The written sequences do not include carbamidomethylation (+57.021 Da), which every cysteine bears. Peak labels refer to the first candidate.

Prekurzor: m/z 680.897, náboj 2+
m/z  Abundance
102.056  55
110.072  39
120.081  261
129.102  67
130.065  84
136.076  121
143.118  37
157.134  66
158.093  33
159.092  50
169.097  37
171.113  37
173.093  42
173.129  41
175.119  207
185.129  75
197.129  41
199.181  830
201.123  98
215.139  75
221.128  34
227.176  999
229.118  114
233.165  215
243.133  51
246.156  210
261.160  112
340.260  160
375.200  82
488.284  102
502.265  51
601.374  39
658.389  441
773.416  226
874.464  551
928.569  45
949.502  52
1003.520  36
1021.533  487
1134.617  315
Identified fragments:
175.119 y1
246.156 y2
375.200 y3
488.284 y4
601.374 y5
658.389 y6
773.416 y7
874.464 y8
1021.533 y9
1134.617 y10
227.176 b2
340.260 b3
158.093 y1-NH3
1003.520 y9-H2O
502.265 y9-H2O++
199.181 a2
143.118 int GL-CO
171.113 int GL
215.139 int IE-CO
233.165 int LF-CO
243.133 int IE
261.160 int LF
102.056 imm(E)
120.081 imm(F)
Leading candidate: LLLFTDGLIEAR
ID confidence: confident
Calculated monoisotopic mass: 1359.7762 Da | Cleavages seen: 10 of 11 | Protein match: Integral membrane protein (FRAAL0362, Q0RTR0) | Location: 293-304 | Taxon: Frankia alni | Residues the ladder does not order: none

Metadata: The sample was obtained from Frankia alni ACN14a. Sample conditions: strain: ACN14a. Enzymatic digestion was performed using trypsin. Spectra from Q Exactive.